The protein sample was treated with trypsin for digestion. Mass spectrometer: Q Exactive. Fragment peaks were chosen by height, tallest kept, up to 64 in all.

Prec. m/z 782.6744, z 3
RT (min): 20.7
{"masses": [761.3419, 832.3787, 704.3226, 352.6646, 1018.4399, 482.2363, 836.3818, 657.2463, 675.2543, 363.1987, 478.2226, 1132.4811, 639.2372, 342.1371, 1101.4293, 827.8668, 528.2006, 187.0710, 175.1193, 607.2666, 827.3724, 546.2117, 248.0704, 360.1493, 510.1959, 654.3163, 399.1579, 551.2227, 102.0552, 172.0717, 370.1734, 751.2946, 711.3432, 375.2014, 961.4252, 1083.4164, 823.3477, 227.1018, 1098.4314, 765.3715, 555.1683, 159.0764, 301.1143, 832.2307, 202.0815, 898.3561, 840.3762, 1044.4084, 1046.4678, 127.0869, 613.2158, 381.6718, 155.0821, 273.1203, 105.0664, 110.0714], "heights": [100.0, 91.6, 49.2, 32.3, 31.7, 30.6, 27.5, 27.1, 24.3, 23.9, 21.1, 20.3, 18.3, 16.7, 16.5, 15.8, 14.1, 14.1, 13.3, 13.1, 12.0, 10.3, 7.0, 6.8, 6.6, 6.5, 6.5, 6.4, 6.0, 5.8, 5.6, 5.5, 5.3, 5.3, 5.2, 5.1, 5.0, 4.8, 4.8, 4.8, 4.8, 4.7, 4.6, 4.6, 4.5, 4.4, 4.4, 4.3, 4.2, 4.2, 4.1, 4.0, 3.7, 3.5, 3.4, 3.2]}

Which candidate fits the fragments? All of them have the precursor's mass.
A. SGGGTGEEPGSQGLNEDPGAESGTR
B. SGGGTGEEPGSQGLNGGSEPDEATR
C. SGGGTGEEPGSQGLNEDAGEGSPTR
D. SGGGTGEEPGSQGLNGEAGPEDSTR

The answer is D.

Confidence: 0.99
Peak labels:
- 761.3419: y7
- 832.3787: y8
- 704.3226: y6
- 352.6646: y6^2
- 1018.4399: y10
- 836.3818: y17^2
- 657.2463: b8-H2O
- 675.2543: b8
- 363.1987: y3
- 478.2226: y4
- 1132.4811: y11
- 342.1371: b5-H2O
- 1101.4293: b13
- 827.8668: y17-NH3^2
- 528.2006: b7-H2O
- 187.0710: int(GE)
- 175.1193: y1
- 607.2666: y5
- 827.3724: y17-H2O^2
- 546.2117: b7
- 360.1493: b5
- 399.1579: b6-H2O
- 102.0552: Imm-E
- 172.0717: int(NG)
- 370.1734: int(PGSQ)
- 961.4252: y9
- 1083.4164: b13-H2O
- 227.1018: int(EP)
- 159.0764: int(GT)
- 301.1143: int(NGE)
- 202.0815: b3
- 898.3561: b11-H2O
- 1044.4084: b12
- 127.0869: int(PG-CO)
- 155.0821: int(PG)
- 273.1203: int(GSQ)